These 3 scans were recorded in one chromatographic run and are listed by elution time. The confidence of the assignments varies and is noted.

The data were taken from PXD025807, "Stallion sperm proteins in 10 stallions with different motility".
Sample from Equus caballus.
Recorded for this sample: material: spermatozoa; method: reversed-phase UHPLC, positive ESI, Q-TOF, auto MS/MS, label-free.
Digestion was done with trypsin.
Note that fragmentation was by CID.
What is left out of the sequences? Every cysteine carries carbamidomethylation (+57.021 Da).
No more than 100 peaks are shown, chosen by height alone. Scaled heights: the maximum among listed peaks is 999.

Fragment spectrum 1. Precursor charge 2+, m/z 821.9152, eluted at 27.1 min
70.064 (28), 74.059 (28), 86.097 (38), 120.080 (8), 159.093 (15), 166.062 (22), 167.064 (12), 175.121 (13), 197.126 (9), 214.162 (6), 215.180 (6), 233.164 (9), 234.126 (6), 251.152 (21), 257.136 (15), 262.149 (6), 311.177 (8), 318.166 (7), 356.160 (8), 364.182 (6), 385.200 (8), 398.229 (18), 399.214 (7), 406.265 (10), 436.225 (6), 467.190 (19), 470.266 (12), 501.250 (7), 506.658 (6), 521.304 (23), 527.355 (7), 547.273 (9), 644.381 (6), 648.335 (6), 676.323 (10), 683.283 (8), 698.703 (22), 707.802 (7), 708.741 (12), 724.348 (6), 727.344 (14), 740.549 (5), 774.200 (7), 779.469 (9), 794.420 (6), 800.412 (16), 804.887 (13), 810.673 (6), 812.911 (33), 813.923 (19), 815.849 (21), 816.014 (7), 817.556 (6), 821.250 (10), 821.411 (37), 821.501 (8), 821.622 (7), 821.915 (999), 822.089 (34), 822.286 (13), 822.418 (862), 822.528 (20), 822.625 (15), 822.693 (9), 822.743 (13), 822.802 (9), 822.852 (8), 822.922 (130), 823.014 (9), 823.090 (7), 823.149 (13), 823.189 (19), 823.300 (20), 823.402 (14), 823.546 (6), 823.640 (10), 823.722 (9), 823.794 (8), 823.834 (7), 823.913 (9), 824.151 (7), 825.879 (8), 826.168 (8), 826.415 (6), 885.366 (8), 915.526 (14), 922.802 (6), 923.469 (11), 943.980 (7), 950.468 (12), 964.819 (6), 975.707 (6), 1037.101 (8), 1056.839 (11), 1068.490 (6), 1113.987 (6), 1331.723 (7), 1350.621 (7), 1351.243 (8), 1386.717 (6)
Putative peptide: none found

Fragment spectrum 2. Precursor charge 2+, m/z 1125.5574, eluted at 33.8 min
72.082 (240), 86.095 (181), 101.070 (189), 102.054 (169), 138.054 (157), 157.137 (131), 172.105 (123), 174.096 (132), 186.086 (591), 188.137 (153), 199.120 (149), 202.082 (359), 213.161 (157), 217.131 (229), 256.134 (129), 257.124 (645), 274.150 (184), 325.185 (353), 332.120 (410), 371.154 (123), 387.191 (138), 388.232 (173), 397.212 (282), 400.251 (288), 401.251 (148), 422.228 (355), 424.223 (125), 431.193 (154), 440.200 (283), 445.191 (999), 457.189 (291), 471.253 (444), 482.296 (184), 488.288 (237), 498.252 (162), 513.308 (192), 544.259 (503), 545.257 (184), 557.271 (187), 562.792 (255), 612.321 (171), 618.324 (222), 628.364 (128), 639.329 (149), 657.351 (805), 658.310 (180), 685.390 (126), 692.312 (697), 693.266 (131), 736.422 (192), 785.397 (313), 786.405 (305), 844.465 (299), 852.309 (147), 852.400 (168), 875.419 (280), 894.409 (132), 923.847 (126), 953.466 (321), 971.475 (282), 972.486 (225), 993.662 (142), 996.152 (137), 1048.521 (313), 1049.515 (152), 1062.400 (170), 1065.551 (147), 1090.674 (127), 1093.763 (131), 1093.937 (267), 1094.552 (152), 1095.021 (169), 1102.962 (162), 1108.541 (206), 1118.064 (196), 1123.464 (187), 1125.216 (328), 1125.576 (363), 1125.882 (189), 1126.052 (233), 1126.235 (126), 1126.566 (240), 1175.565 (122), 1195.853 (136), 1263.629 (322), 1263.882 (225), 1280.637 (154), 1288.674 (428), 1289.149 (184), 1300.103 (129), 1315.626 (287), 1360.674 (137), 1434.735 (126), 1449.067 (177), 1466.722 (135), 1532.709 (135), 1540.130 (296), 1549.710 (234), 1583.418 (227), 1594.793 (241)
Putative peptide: no confident match

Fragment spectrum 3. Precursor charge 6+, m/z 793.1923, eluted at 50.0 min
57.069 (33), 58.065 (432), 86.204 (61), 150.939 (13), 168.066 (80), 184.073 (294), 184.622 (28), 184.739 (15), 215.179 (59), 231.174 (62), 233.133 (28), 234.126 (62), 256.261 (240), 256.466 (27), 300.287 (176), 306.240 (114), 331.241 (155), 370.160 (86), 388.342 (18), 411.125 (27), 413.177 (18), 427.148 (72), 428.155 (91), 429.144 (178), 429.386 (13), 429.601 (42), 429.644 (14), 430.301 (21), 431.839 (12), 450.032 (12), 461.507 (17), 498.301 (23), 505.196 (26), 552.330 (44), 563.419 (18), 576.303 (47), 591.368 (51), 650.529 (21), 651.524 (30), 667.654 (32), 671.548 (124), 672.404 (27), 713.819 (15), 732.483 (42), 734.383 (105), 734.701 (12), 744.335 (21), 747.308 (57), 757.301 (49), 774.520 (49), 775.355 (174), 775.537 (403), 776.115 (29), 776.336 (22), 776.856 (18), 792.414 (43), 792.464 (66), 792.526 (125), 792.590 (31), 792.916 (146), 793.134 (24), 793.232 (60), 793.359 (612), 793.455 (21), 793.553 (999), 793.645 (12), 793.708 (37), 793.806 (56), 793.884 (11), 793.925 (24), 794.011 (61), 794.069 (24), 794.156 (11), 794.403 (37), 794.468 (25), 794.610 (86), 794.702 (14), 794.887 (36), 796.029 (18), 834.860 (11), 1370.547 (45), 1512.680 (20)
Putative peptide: no reliable match